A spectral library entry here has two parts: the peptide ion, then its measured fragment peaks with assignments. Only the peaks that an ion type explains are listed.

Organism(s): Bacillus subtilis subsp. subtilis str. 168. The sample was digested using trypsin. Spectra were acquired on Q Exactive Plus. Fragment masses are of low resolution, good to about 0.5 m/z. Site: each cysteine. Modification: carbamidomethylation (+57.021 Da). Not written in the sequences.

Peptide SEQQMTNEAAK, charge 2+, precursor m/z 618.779
189.10  3 [a2];
199.11  2 [b2-H2O];
216.97  7 [b2];
218.23  4 [y2];
289.21  7 [y3];
327.20  2 [b3-H2O];
345.21  6 [b3];
418.31  7 [y4];
419.31  1 [y4+i];
473.20  13 [b4];
501.96  100 [y9-H2O²⁺];
510.85  52 [y9²⁺];
532.21  19 [y5];
586.29  10 [b5-H2O];
633.36  42 [y6];
634.42  6 [y6+i];
687.34  3 [b6-H2O];
705.17  7 [b6];
706.27  2 [b6+i];
746.38  4 [y7-H2O];
764.36  50 [y7];
765.40  8 [y7+i];
819.40  3 [b7];
874.53  4 [y8-H2O];
892.39  39 [y8];
893.39  6 [y8+i];
931.29  4 [b8-NH3];
948.22  3 [b8];
1003.51  8 [y9-NH3];
1020.46  11 [y9];
1021.60  3 [y9+i];
1072.49  3 [b10-H2O];
1073.31  7 [b10-NH3];
1074.29  1 [b10-NH3+i];
1090.36  14 [b10];
1091.25  3 [b10+i]
Estimated confidence: almost certain, 99%

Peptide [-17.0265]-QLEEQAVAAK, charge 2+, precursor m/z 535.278
218.04  7 [y2];
289.26  73 [y3];
371.13  6 [y4-NH3];
388.29  16 [y4];
414.36  14 [y8-H2O²⁺];
459.27  29 [y5];
483.05  12 [b4];
587.39  29 [y6];
593.04  3 [b5-H2O];
611.11  16 [b5];
682.19  42 [b6];
781.28  100 [b7];
782.30  11 [b7+i];
852.09  43 [b8];
923.20  35 [b9]
Estimated confidence: almost certain, 99%

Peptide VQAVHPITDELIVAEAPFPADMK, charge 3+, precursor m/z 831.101
393.29  4 [y3];
543.22  6 [y5-H2O];
561.24  88 [y5];
562.34  13 [y5+i];
602.55  6 [b11²⁺];
659.04  31 [b12²⁺];
708.50  28 [b13²⁺ or y6];
743.81  24 [b14²⁺];
787.39  16 [y7-H2O];
799.44  10 [b15-H2O²⁺];
805.40  100 [y7];
806.34  7 [y7+i];
844.07  25 [b16²⁺];
876.47  58 [y8];
877.49  9 [y8+i];
892.54  3 [b17²⁺];
965.91  85 [b18²⁺];
1005.52  31 [y9];
1006.57  8 [y9+i];
1050.29  24 [b20²⁺];
1076.54  23 [y10];
1077.51  5 [y10+i];
1107.70  36 [b21²⁺];
1173.24  38 [b22²⁺];
1175.59  8 [y11];
1203.80  6 [b11];
1204.67  3 [b11+i];
1316.77  7 [b12];
1317.95  7 [b12+i];
1415.71  5 [b13]
Estimated confidence: almost certain, 99%